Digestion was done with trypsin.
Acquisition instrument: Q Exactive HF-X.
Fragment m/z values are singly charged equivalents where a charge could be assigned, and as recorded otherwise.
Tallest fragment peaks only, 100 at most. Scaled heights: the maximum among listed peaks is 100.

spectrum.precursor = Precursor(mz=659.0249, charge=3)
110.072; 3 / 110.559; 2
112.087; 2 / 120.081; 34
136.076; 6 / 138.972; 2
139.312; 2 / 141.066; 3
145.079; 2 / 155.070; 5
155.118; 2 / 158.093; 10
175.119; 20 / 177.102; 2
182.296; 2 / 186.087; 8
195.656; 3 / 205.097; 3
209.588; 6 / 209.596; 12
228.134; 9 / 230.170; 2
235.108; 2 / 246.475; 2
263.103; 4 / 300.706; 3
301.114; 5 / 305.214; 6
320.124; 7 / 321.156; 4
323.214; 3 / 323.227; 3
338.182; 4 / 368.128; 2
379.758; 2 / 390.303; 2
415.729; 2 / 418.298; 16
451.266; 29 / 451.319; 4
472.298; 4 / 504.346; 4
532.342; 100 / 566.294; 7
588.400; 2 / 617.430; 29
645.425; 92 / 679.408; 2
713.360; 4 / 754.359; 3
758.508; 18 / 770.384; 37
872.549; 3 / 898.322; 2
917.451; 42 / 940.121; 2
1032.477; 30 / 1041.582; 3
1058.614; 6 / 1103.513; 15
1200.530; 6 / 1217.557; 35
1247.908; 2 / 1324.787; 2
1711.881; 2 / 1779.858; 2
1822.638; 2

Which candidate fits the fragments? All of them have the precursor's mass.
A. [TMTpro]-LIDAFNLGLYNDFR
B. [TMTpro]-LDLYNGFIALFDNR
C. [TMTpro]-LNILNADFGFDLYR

C ([TMTpro]-LNILNADFGFDLYR). Series b and y, matched ions: 2 for A, 2 for B and 16 for C.

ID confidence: 99%
Ion assignments: y1+ +R (175.12) | y2+ +Y (338.18) | y3+ +L (451.27) | y4+ +D (566.29) | y5+ +F (713.36) | y6+ +G (770.38) | y7+ +F (917.45) | y8+ +D (1032.48) | y9+ +A (1103.51) | y10+ +N (1217.56) | b1+ +[TMTpro]-L (418.30) | b2+ +N (532.34) | b3+ +I (645.43) | b4+ +L (758.51) | b5+ +N (872.55) | b7+ +AD (1058.61) | y1-NH3+ (158.09) | y2-NH3+ (321.16) | y10-NH3+ (1200.53) | b7-NH3+ (1041.58) | a1+ (390.30) | a2+ (504.35) | a3+ (617.43) | int(FG-CO) (177.10) | int(NA) (186.09) | int(FG) (205.10) | int(NI) (228.13) | int(DF-CO) (235.11) | int(DF) (263.10) | int(NAD) (301.11) | int(DFG) (320.12) | immonium R-NH3 (112.09) | immonium F (120.08) | immonium Y (136.08) | cleaved tag (305.21)